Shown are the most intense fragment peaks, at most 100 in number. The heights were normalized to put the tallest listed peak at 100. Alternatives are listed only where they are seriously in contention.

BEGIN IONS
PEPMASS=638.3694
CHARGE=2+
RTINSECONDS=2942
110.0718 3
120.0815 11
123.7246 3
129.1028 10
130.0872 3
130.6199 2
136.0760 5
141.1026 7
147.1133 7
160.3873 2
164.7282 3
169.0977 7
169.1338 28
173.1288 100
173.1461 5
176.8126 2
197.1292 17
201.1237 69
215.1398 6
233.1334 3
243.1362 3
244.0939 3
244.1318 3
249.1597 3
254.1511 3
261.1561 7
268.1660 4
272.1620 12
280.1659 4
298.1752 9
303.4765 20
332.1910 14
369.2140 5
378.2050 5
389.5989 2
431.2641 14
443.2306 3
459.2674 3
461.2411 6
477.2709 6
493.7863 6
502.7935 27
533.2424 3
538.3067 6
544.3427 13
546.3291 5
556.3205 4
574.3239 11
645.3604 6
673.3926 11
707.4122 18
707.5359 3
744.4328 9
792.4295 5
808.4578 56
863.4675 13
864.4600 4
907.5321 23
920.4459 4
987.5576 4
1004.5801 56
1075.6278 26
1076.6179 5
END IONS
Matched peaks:
* 147.1133 = y(1) +K
* 261.1561 = y(2) +N
* 332.1910 = y(3) +A
* 431.2641 = y(4) +V
* 544.3427 = y(5) +L
* 707.4122 = y(6) +Y
* 808.4578 = y(7) +T
* 907.5321 = y(8) +V
* 1004.5801 = y(9) +P
* 502.7935 = y(9)^2
* 1075.6278 = y(10) +A
* 538.3067 = y(10)^2
* 201.1237 = b(2) +SI
* 272.1620 = b(3) +A
* 369.2140 = b(4) +P
* 129.1028 = y(1)-H2O
* 130.0872 = y(1)-NH3
* 244.1318 = y(2)-NH3
* 987.5576 = y(9)-NH3
* 493.7863 = y(9)-H2O^2
* 254.1511 = b(3)-H2O
* 173.1288 = a(2)
* 141.1026 = internal AP-CO
* 169.0977 = internal AP
* 169.1338 = internal PV-CO
* 197.1292 = internal PV
* 268.1660 = internal APV
* 280.1659 = internal PVT-H2O
* 298.1752 = internal PVT
* 378.2050 = internal TYL
* 461.2411 = internal PVTY
* 477.2709 = internal VTYL
* 574.3239 = internal PVTYL
* 673.3926 = internal PVTYLV
* 136.0760 = Y immonium
Proposed sequence: SIAPVTYLVANK, probability 0.99
Monoisotopic mass: 1274.7234 Da
Mass error: +0.6 ppm
Bond coverage: 10 of 11
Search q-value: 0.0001
Taxon: Drosophila melanogaster
Observed mass: 1274.724 Da
Residues the ladder does not order: S1-I2

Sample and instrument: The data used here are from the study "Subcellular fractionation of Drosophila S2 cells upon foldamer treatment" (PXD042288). This one is from Drosophila melanogaster. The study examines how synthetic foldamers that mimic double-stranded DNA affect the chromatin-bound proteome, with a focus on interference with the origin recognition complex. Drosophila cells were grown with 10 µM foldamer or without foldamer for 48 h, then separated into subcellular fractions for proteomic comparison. Digestion: trypsin. Precursors were fragmented using HCD; instrument: Q Exactive HF.